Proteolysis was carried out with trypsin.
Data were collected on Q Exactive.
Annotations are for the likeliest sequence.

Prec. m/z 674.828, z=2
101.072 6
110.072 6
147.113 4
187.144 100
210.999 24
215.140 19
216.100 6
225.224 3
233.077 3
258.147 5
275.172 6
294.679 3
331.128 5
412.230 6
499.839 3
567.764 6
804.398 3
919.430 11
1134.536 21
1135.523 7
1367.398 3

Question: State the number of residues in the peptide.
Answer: It contains 11 residues.

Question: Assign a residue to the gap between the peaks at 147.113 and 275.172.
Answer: The residue mass of glutamine (Q) is 128.059, which matches the gap of 128.059.

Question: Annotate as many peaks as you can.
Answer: 101.072 Imm-Q, 110.072 Imm-H, 147.113 y1, 187.144 a2, 215.140 b2, 216.100 int SQ, 258.147 y2-NH3, 275.172 y2, 331.128 int SQD, 412.230 y3, 567.764 y9^2, 804.398 y6, 919.430 y7

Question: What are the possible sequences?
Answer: TISQDQTYHQK (prob. 99%)

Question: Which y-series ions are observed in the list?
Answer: y1, y2, y3, y6, y7 and y9.

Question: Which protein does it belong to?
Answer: Heptaprenyl diphosphate synthase component 1 (hepS, P31112), residues 237 to 247.